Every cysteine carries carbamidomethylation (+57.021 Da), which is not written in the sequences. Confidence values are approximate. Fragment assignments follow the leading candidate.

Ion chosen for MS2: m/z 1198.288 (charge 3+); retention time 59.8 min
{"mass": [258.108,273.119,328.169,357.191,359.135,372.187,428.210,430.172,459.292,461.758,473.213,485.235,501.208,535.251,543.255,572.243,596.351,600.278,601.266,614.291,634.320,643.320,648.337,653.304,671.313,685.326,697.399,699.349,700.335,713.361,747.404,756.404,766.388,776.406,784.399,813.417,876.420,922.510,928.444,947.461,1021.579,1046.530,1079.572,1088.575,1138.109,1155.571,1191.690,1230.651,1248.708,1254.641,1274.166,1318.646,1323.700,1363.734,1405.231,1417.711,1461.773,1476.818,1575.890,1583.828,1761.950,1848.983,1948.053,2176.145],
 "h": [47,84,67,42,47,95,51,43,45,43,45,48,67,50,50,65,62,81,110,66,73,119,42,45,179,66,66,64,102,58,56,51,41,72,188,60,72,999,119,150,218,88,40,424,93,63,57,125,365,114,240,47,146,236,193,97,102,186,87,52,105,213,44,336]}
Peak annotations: {"AAD internal": 258.108, "SGQ internal": 273.119, "VPM internal": 328.169, "GWL internal": 357.191, "DGW internal": 359.135, "VSGQ internal": 372.187, "b5": 428.210, "ADGW internal": 430.172, "y4": 459.292, "y8++": 461.758, "b6": 485.235, "y5": 596.351, "PMVSGE internal": 601.266, "a7": 643.320, "b7-H2O": 653.304, "b7": 671.313, "y6": 697.399, "a8": 756.404, "b8-H2O": 766.388, "b8": 784.399, "y8": 922.510, "b9": 947.461, "y9": 1021.579, "b10": 1046.530, "y21-H2O++": 1079.572, "y21++": 1088.575, "y22++": 1138.109, "y11": 1191.690, "y24++": 1230.651, "y12": 1248.708, "y25++": 1274.166, "b13": 1318.646, "y26++": 1323.700, "y13": 1363.734, "y27++": 1405.231, "b14": 1417.711, "y28++": 1461.773, "y14": 1476.818, "y15": 1575.890, "y17": 1761.950, "y18": 1848.983, "y19": 1948.053, "y21": 2176.145}
Likeliest peptide: AVAADGWLYVSGQVPMVSGEVIDGGIVPQTHQAIK (prob. 0.99)
Modifications: none
Organism: Cupriavidus necator
Neutral mass: 3591.842 Da

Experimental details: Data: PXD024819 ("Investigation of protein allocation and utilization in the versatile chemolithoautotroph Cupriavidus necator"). The sample was prepared from Cupriavidus necator H16. The study asks how the chemolithoautotroph Cupriavidus necator H16 allocates its proteome across growth conditions. Cells were grown in chemostats limited by fructose, formate, succinate or ammonium, with the dilution (growth) rate raised stepwise from 0.05 to 0.25 per hour. Steady-state proteomes were quantified label-free and used to constrain a resource balance analysis model. Experimental condition: strain: H16 (DSM 428); genome: GCA_000009285.2; material: whole cells; setting: chemostat steady state; medium: minimal medium, ammonium limitation (fructose carbon source); dilution rate: 0.25 per hour. Protein cleavage by trypsin. Measured on Q Exactive HF (HCD).